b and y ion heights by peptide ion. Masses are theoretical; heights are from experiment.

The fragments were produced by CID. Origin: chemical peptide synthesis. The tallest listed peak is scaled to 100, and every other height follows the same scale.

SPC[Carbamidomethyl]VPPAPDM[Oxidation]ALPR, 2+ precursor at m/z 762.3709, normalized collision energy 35
1080.551 | 100% = y10+
541.244 | 39% = b5+
444.191 | 26% = b4+
345.123 | 6% = b3+
815.408 | 6% = y7+
709.334 | 4% = b7+
983.498 | 4% = y9+
603.328 | 2% = y5+
670.328 | 2% = y12++
1179.619 | 2% = y11+
1252.570 | 2% = b12+
718.355 | 1% = y6+
718.855 | 1% = y13++

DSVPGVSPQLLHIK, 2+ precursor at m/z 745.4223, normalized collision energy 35
594.859 | 100% = y11++
935.567 | 15% = y8+
1188.710 | 12% = y11+
848.535 | 8% = y7+
644.393 | 4% = y12++
397.256 | 2% = y3+
510.340 | 2% = y4+
555.277 | 2% = b6+
687.909 | 2% = y13++
1091.657 | 2% = y10+
642.309 | 1% = b7+
1034.636 | 1% = y9+

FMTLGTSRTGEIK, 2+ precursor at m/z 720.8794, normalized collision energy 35
1181.562 | 100% = b11+
581.825 | 87% = y11++
948.511 | 86% = y9+
1294.646 | 52% = b12+
703.410 | 49% = y6+
1162.643 | 38% = y11+
647.827 | 27% = b12++
1061.595 | 27% = y10+
891.489 | 26% = y8+
260.197 | 25% = y2+
790.442 | 25% = y7+
380.164 | 21% = b3+
894.450 | 21% = b8+
531.301 | 16% = y10++
547.309 | 15% = y5+
279.116 | 13% = b2+
1293.683 | 10% = y12+
474.759 | 9% = y9++
591.285 | 9% = b11++
995.498 | 9% = b9+
447.729 | 7% = b8++
446.261 | 6% = y4+
1052.519 | 5% = b10+
498.253 | 3% = b9++
550.269 | 3% = b5+
651.317 | 3% = b6+
493.248 | 2% = b4+
526.763 | 2% = b10++
389.239 | 1% = y3+

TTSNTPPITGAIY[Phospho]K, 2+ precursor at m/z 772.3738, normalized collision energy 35
1039.522 | 100% = y9+
732.333 | 22% = y6+
505.225 | 14% = b5+
671.326 | 14% = y12++
390.142 | 9% = y2+
631.285 | 9% = y5+
1140.570 | 9% = y10+
520.265 | 8% = y9++
942.470 | 8% = y8+
812.415 | 6% = b8+
503.227 | 5% = y3+
1154.605 | 5% = b12+
570.789 | 4% = y10++
1041.521 | 4% = b11+
404.178 | 3% = b4+
699.331 | 3% = b7+
913.463 | 3% = b9+
1254.613 | 3% = y11+
1397.635 | 3% = b13+
574.264 | 2% = y4+
602.278 | 2% = b6+
627.810 | 2% = y11++
970.484 | 2% = b10+
1341.645 | 2% = y12+
721.850 | 1% = y13++
845.417 | 1% = y7+

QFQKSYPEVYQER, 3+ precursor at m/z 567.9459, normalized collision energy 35
460.727 | 100% = y7++
595.283 | 44% = y4+
694.352 | 25% = y5+
432.220 | 19% = y3+
782.383 | 14% = b6+
920.447 | 14% = y7+
532.288 | 11% = b4+
298.145 | 8% = y4++
347.680 | 8% = y5++
504.743 | 8% = b8++
554.277 | 8% = b9++
713.852 | 8% = y11++
764.359 | 8% = b12++
823.394 | 8% = y6+
304.162 | 6% = y2+
542.259 | 6% = y8++
649.822 | 6% = y10++
391.695 | 3% = b6++

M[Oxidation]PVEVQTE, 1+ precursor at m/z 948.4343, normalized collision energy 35
700.333 | 100% = b6+
572.275 | 89% = b5+
801.399 | 66% = y7+
473.206 | 44% = b4+
605.278 | 16% = y5+
344.164 | 13% = b3+
377.167 | 10% = y3+
704.346 | 9% = y6+
476.235 | 5% = y4+

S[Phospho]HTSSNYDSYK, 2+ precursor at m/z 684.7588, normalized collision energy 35
1064.453 | 100% = y9+
963.405 | 91% = y8+
397.208 | 90% = y3+
876.373 | 51% = y7+
305.065 | 44% = b2+
972.310 | 35% = b8+
789.341 | 23% = y6+
512.235 | 22% = y4+
406.112 | 18% = b3+
601.260 | 15% = y10++
429.145 | 14% = b7++
493.144 | 13% = b4+
857.283 | 12% = b7+
395.174 | 11% = y6++
486.658 | 10% = b8++
310.176 | 9% = y2+
1222.405 | 9% = b10+
580.176 | 8% = b5+
1059.342 | 7% = b9+
290.592 | 6% = b5++
482.206 | 6% = y8++
611.706 | 5% = b10++
694.219 | 5% = b6+
530.174 | 4% = b9++
532.730 | 3% = y9++
347.613 | 2% = b6++

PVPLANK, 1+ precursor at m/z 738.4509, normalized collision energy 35
542.330 | 100% = y5+
478.302 | 10% = b5+
592.345 | 5% = b6+
332.193 | 4% = y3+
407.265 | 3% = b4+
261.156 | 2% = y2+
641.398 | 2% = y6+
445.277 | 1% = y4+

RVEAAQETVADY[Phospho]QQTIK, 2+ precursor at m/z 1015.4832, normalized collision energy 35
1170.575 | 100% = b11+
984.511 | 71% = b9+
975.418 | 66% = y7+
860.391 | 64% = y6+
784.395 | 31% = b7+
1055.548 | 31% = b10+
1046.455 | 29% = y8+
885.442 | 24% = b8+
655.352 | 23% = b6+
1246.572 | 18% = y10+
1541.663 | 16% = b13+
1413.605 | 15% = b12+
885.888 | 14% = b15++
1145.524 | 12% = y9+
1645.747 | 11% = y14+
527.294 | 10% = b5+
771.335 | 10% = b13++
456.257 | 7% = b4+
385.219 | 6% = b3+
835.365 | 6% = b14++
528.278 | 5% = b10++
1574.710 | 5% = y13+
1669.722 | 5% = b14+
1883.854 | 5% = b16+
489.303 | 4% = y4+
617.362 | 3% = y5+
823.377 | 3% = y14++
942.430 | 3% = b16++
1375.614 | 3% = y11+
1770.769 | 3% = b15+
707.306 | 2% = b12++
1873.858 | 2% = y16+

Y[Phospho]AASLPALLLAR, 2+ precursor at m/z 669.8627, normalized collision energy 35
753.498 | 100% = y7+
586.227 | 33% = b5+
754.317 | 24% = b7+
953.614 | 13% = y9+
866.582 | 11% = y8+
359.240 | 9% = y3+
472.324 | 9% = y4+
473.143 | 8% = b4+
867.401 | 8% = b8+
386.111 | 7% = b3+
315.074 | 6% = b2+
980.485 | 6% = b9+
1024.651 | 5% = y10+
246.156 | 3% = y2+
1093.569 | 3% = b10+
585.408 | 2% = y5+
1164.606 | 2% = b11+
512.829 | 1% = y10++
656.445 | 1% = y6+